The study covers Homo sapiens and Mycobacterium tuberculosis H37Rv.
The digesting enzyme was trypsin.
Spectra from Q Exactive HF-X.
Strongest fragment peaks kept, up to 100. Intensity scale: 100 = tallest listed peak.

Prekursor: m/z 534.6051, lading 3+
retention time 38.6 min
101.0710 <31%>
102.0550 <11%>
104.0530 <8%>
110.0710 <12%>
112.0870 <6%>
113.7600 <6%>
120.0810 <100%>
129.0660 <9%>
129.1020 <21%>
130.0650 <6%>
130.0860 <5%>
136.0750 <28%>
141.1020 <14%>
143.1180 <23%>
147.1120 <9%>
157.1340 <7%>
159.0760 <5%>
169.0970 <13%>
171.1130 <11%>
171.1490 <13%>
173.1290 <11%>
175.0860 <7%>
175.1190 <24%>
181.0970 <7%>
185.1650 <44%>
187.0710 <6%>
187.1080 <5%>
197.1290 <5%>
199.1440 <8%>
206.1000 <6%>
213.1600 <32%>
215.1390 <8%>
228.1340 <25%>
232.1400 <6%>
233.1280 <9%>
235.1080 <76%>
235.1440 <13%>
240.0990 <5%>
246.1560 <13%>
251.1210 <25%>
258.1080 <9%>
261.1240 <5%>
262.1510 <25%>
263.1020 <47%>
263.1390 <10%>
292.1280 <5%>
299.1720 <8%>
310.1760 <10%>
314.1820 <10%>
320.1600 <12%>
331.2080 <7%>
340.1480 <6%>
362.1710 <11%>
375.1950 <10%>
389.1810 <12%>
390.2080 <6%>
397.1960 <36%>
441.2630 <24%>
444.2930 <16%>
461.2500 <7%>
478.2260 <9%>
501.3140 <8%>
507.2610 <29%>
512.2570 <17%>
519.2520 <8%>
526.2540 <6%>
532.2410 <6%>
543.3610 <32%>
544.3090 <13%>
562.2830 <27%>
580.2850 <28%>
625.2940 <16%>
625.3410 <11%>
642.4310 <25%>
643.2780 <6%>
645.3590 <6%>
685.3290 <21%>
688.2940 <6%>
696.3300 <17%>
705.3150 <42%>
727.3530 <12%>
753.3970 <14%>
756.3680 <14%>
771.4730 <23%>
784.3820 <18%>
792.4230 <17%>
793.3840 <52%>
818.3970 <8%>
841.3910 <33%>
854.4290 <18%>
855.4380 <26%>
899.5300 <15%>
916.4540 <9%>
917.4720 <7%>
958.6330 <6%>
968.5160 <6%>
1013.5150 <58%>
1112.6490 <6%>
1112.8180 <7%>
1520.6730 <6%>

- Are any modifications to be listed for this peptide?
  No modification to report.

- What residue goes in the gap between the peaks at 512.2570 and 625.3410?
  The difference is 113.0840, which corresponds to leucine or isoleucine (L/I), residue mass 113.0841.

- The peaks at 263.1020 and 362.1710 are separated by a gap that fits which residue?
  The distance between the peaks is 99.0690, which fits the residue mass of valine (V), 99.0684.

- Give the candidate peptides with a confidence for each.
  DFVVQPYQIHEAR
Posterior probability: 0.99

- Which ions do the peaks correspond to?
  - 101.07: Q immonium
- 102.06: E immonium
- 110.07: H immonium
- 112.09: R-NH3 immonium
- 120.08: F immonium
- 136.08: Y immonium
- 175.12: y1
- 235.11: a2
- 246.16: y2
- 263.10: b2
- 362.17: b3
- 375.20: y3
- 389.18: int. QPY
- 507.26: y8²⁺
- 512.26: y4
- 562.28: y9-H2O²⁺
- 625.34: y5
- 753.40: y6
- 916.45: y7
- 1013.52: y8
Another precursor seems to contribute: GIQEVVIVGR (2+), giving b2 171.11, y2 232.14, b3 299.17, y3 331.21, y4 444.29, y5 543.36, y6 642.43, y7 771.47, y8 899.53